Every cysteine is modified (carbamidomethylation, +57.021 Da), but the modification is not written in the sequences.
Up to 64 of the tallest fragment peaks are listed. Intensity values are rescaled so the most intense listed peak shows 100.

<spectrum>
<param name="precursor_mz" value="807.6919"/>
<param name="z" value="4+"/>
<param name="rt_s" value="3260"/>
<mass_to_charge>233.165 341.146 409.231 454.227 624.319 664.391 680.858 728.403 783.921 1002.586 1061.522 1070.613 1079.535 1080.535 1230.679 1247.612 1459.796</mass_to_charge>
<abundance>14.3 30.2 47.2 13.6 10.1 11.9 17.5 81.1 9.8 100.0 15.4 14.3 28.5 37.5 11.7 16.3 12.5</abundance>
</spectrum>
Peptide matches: {"ELAHILADSEPALVLAEPGADLPAGLAALPHR": "high"}
Mods: none
Molecular formula: C145H235N39O44
Theoretical neutral mass: 3226.7350 Da
Precursor mass error: +1.1 ppm
Intensity explained: 94%
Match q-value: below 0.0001
Source protein: Acyl-CoA synthetase (RAM_03805, A0A9R0U663)
Taxon: Amycolatopsis mediterranei
Measured neutral mass: 3226.738 Da
Stretches of unproven order: E1-E10, P11-A12, L15-E17, P18-A20, D21-L22, P23-L26, A27-L29, P30-R32
Ions assigned: 409.23 y3; 664.39 y6; 1002.59 y10; 1230.68 y12; 728.40 y15++; 1079.54 b10; 1247.61 b12; 624.32 b12++; 680.86 b13++; 1459.80 b14; 783.92 y16-H2O++; 1061.52 b10-H2O; 341.15 int(PGAD); 454.23 int(PGADL); 1080.54 b10 iso1

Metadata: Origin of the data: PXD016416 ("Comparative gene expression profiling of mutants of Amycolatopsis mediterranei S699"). The specimen is from Amycolatopsis mediterranei S699. Sample conditions: material: cells. The enzyme used for digestion was trypsin. For these measurements the instrument was Q Exactive.